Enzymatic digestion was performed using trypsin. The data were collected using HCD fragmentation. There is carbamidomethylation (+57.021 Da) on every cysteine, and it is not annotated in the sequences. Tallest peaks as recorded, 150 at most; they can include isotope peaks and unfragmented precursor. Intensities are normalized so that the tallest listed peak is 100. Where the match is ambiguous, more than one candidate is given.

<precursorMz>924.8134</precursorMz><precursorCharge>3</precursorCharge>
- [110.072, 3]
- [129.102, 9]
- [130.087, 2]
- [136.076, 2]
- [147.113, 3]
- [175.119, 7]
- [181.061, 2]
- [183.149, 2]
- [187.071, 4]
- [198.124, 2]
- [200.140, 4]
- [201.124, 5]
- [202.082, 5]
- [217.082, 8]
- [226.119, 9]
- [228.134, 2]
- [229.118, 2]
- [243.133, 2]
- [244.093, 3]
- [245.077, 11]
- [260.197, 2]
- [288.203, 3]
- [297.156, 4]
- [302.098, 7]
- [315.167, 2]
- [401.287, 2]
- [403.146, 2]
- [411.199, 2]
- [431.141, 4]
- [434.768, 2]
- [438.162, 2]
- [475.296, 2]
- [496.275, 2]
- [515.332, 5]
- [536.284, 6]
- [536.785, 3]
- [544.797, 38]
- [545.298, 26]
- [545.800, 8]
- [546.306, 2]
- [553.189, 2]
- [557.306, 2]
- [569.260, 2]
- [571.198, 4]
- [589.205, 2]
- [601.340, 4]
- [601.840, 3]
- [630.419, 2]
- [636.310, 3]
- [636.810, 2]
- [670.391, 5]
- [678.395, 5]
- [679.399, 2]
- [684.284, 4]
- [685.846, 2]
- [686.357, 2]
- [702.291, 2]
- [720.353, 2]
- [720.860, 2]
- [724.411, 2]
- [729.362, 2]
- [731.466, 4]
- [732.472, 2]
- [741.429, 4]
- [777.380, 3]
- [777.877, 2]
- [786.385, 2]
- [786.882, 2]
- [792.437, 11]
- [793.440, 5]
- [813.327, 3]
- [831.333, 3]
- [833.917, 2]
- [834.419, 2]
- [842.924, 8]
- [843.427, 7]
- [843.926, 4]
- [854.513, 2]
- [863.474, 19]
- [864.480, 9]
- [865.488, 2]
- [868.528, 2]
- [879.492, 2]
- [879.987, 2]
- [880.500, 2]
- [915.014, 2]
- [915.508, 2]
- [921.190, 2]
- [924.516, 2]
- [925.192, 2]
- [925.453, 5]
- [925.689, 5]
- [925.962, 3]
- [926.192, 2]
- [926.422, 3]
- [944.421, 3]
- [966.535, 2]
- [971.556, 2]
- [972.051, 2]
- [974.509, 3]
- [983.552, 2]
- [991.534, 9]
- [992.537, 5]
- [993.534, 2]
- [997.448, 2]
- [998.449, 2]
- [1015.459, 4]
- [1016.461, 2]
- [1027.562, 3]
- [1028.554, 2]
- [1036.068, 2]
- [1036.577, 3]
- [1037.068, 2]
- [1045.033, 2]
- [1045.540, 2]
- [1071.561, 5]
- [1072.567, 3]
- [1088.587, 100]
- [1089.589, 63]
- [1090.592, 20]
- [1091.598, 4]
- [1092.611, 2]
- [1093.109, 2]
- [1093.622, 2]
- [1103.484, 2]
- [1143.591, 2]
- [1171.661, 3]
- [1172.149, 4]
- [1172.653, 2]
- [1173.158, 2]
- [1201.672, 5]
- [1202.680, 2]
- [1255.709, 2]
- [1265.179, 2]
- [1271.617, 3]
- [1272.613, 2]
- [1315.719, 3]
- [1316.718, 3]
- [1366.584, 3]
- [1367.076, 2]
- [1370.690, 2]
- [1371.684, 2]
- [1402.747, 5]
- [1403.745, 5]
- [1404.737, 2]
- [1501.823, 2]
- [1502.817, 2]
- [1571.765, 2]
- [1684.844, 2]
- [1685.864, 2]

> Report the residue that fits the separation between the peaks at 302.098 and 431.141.
A difference of 129.043 is observed; it matches glutamate (E), residue mass 129.043.

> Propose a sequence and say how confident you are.
DEGEGTLELAKQVSNLPQANYNLLR
Estimated probability: 99%

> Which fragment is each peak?
y9 (1088.587); y9 isotope (1089.589); y9^2 (544.797); y9^2 isotope (545.298); y9 2nd isotope (1090.592); y7 (863.474); b2 (245.077); y6 (792.437); y8 (991.534); y7 isotope (864.480); int(PQ) (226.119); y9^2 2nd isotope (545.800); a2 (217.082); b16^2 (842.924); y1 (175.119); b3 (302.098); b16^2 isotope (843.427); y9-NH3^2 (536.284); y5 (678.395); y12 (1402.747); y8 isotope (992.537); y12 isotope (1403.745); y10 (1201.672); y9-NH3 (1071.561); int(SN) (202.082); y4 (515.332); y6 isotope (793.440); y9 3rd isotope (1091.598); b16^2 2nd isotope (843.926); int(EG) (187.071); b4 (431.141); b6-H2O (571.198); int(PQA) (297.156); int(AK) (200.140); b10 (1015.459); y10^2 (601.340); b7-H2O (684.284); int(GEG) (244.093); y2 (288.203); y11 (1315.719); y9-NH3^2 isotope (536.785); b12 (1271.617); b8-H2O (813.327); b15-H2O^2 (777.380); b8 (831.333); y11 isotope (1316.718); b9 (944.421); b12^2 (636.310); y8-NH3 (974.509); y10^2 isotope (601.840); y9-NH3 isotope (1072.567); y18^2 isotope (1036.577); b9-H2O (926.422); y18-NH3^2 (1027.562); y10 isotope (1202.680); b10-H2O (997.448); y15^2 isotope (879.987); b13 isotope (1371.684); y15^2 (879.492); b12 isotope (1272.613); y5 isotope (679.399); b13 (1370.690); int(QVS) (315.167); b16-NH3^2 (834.419); b14-H2O^2 isotope (720.860); y12 2nd isotope (1404.737); b14^2 (729.362); int(QV) (228.134); y7 2nd isotope (865.488); int(PQAN) (411.199); y18^2 (1036.068); y17^2 (971.556); b7 (702.291); b6 (589.205); y16^2 (915.014); y16^2 isotope (915.508); y17^2 isotope (972.051); b16 (1684.844); b12^2 isotope (636.810); a4 (403.146); b13^2 (685.846); y3 (401.287); b15-H2O^2 isotope (777.877); b10 isotope (1016.461); y13 (1501.823); b15^2 isotope (786.882); y9^2 3rd isotope (546.306); b14-H2O^2 (720.353); b15^2 (786.385); y13 isotope (1502.817); Y immonium (136.076); y8 2nd isotope (993.534); y8^2 (496.275); int(LE) (243.133); b15 (1571.765); b10-H2O isotope (998.449); int(PQ-CO) (198.124); b16-H2O^2 (833.917)

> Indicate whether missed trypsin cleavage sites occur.
It contains 1, located after K11.